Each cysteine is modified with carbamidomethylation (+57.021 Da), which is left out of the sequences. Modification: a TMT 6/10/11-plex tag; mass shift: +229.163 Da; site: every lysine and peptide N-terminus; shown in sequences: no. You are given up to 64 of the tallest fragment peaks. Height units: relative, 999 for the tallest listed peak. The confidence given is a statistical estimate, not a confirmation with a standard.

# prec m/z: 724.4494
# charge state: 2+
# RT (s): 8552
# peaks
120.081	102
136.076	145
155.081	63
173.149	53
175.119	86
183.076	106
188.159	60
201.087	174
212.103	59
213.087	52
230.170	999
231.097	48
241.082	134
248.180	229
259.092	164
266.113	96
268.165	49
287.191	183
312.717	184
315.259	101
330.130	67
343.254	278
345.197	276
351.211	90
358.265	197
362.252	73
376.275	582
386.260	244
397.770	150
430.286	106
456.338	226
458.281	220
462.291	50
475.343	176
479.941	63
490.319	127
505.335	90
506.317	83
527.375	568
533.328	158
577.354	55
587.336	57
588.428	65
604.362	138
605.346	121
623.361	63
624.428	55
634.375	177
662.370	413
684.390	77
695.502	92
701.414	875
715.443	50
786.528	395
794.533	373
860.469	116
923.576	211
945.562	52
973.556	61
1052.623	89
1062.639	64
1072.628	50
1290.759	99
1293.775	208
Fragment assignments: 230.17 [tag ion]; 376.28 [y1]; 662.37 [b4]; 786.53 [y5]; 386.26 [b2]; 358.27 [a2]; 287.19 [b1]; 634.38 [a4]; 475.34 [y2]; 533.33 [b3]; 860.47 [b6]; 120.08 [Imm-F]; 505.34 [a3]; 588.43 [y3]; 1062.64 [y7]; 973.56 [b7]; 945.56 [a7]; 1072.63 [b8]; 715.44 [precursor-H2O 2+]
First choice: GVFEPTIVK (confident)
Modifications: only the fixed ones | Calculated monoisotopic mass: 1446.8852 Da | Bond coverage: 7 of 8 | Source protein: T-complex protein 1 subunit alpha (TCP1, P17987) | Protein's organism: Homo sapiens | Neutral mass: 1446.884 Da | Specificity: one end was not made by the enzyme | Order taken from the database: P5-T6

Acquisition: The biological material was derived from Homo sapiens. The sample: material: lung tissue; clinical group: never-smoker lung adenocarcinoma without EGFR or ALK alteration; extract: tryptic peptides, high-pH reversed-phase fraction, global proteome; fraction: 10. Protease for the digest: trypsin. MS instrument: Q Exactive | fragmentation: HCD.